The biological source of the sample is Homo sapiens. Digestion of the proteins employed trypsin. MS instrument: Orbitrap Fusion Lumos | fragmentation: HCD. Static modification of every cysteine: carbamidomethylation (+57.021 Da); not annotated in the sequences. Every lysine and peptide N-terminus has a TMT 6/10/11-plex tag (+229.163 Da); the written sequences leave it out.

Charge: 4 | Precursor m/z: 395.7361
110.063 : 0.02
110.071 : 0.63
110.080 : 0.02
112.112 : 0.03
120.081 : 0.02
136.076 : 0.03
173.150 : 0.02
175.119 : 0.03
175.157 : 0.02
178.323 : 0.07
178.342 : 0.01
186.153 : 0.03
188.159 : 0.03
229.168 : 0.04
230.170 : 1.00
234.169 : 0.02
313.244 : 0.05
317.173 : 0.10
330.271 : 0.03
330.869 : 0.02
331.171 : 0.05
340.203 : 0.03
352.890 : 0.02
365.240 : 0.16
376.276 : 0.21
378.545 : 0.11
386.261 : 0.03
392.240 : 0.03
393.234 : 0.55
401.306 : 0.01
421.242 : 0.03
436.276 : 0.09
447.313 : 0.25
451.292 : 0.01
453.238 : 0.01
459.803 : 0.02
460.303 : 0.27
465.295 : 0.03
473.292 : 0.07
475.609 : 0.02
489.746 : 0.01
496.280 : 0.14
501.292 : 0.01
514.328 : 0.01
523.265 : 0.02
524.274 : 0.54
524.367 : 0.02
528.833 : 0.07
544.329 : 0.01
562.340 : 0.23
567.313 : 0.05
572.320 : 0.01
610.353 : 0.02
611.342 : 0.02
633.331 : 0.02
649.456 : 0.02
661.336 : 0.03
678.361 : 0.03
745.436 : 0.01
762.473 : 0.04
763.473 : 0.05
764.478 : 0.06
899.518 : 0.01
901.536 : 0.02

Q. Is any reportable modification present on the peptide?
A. No modifications to list.

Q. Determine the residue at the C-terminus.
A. K = lysine.

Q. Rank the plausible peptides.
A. YMHKDAK
Probability: 99%
Alternative assignments: -

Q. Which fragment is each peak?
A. 376.276 is y1 +K; 447.313 is y2 +A; 562.340 is y3 +D; 460.303 is y4++ +K; 528.833 is y5++ +H; 352.890 is y5+++; 393.234 is b1 +Y; 524.274 is b2 +M; 661.336 is b3 +H; 331.171 is b3++; 340.203 is b4+++ +K; 567.313 is b5++ +D; 378.545 is b5+++; 544.329 is y3-H2O; 365.240 is a1; 496.280 is a2; 473.292 is internal-KD; 610.353 is internal-HKD; 110.071 is immonium H; 136.076 is immonium Y; 230.170 is cleaved tag

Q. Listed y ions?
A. y1, y2, y3, y4 and y5.

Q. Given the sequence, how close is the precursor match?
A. m/z (calc) = 395.7363; error = -0.5 ppm.

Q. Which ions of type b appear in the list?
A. b1, b2, b3, b4 and b5.